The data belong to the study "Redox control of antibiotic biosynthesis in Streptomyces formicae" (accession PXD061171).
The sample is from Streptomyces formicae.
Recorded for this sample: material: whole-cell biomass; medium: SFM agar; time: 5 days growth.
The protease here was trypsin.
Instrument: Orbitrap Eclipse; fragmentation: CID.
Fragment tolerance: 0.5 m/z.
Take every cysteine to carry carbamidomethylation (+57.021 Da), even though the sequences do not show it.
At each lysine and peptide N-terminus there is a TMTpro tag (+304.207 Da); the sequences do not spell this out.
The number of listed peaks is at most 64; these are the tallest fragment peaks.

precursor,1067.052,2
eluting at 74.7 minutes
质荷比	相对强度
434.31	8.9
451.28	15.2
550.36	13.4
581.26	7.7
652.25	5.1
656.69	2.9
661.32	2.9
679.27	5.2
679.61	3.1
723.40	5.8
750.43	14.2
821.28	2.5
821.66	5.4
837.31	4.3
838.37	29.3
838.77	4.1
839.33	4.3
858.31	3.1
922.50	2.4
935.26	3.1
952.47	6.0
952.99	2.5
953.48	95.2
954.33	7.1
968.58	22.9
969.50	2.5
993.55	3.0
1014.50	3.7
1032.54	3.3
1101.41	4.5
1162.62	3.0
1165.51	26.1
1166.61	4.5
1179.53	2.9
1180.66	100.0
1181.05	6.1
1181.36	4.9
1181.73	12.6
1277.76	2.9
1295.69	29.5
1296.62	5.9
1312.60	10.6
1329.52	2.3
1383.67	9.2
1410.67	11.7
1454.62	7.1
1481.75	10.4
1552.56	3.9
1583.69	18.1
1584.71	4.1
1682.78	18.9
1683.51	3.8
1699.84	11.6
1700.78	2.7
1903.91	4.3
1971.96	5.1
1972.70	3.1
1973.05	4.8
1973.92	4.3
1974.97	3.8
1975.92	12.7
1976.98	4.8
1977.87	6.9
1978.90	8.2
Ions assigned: 451.28 (y1); 550.36 (y2); 679.61 (y3); 750.43 (y4); 821.66 (y5); 968.58 (y6); 1180.66 (y8); 1295.69 (y9); 1410.67 (y10); 1481.75 (y11); 1699.84 (y13); 581.26 (b2); 652.25 (b3); 723.40 (b4); 838.37 (b5); 953.48 (b6); 1165.51 (b8); 1312.60 (b9); 1383.67 (b10); 1454.62 (b11); 1583.69 (b12); 1682.78 (b13); 661.32 (y3-H2O); 1162.62 (y8-H2O); 1277.76 (y9-H2O); 1032.54 (b7-H2O); 434.31 (b1 or y1-NH3); 954.33 (b6 iso1); 969.50 (y6 iso1); 1166.61 (b8 iso1); 1296.62 (y9 iso1); 1584.71 (b12 iso1); 1700.78 (y13 iso1)
Top candidate: EFAADDPDFAAEVK, high
Matched intensity: 78%
Species: Streptomyces formicae
Measured neutral mass: 2132.089 Da